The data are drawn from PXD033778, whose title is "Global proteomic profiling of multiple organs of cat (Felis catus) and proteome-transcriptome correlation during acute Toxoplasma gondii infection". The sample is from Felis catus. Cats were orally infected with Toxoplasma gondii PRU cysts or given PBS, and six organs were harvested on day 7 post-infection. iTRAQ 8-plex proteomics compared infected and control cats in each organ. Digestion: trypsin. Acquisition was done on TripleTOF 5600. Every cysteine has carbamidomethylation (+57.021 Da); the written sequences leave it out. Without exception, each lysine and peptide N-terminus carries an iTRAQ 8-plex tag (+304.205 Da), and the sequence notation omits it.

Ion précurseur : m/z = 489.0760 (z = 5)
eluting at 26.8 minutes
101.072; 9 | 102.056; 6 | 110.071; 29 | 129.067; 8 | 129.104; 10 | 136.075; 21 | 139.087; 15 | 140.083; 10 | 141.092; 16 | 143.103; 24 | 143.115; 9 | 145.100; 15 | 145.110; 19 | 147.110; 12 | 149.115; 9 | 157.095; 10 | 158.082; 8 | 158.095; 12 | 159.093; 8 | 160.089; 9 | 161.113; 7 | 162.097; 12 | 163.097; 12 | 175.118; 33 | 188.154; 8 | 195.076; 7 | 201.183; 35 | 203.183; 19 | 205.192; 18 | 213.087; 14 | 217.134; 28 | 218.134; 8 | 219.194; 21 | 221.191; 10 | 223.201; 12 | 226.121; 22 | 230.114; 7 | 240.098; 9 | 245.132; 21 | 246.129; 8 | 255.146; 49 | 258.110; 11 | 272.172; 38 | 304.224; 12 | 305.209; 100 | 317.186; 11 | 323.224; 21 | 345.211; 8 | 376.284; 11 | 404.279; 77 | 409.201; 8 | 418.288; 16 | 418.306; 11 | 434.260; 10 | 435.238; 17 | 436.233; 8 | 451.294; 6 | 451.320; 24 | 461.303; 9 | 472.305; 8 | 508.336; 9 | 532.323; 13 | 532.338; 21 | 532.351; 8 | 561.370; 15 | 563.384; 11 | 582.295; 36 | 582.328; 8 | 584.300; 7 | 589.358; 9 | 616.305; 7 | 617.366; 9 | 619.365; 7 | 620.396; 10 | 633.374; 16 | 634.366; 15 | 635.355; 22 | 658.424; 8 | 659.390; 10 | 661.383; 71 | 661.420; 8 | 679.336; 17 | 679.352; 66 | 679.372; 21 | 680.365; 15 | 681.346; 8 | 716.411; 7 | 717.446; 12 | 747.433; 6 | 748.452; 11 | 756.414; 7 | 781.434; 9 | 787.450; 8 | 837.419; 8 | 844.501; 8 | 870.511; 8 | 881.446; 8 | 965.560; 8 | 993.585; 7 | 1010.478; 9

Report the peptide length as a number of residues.
Its length is 15 residues.

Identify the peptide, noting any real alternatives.
VQEIPQKETTPFYPR (near certain, 99%)

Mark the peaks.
{"Imm-Q": 101.07, "Imm-E": 102.06, "Imm-Y": 136.08, "y1-NH3": 158.10, "y1": 175.12, "y2-NH3": 255.15, "y2": 272.17, "cleaved tag": 305.21, "a1": 376.28, "b1": 404.28, "y3": 435.24, "b2": 532.34, "y4": 582.30, "b3": 661.38, "y5": 679.35, "y7": 881.45, "y8": 1010.48}

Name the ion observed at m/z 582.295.
What appears at m/z 582.295 is y4, namely the last 4 residues (FYPR), charge 1+.

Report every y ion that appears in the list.
y1, y2, y3, y4, y5, y7 and y8.

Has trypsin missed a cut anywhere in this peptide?
Missed after K7; count 1.

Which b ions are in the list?
b1, b2 and b3.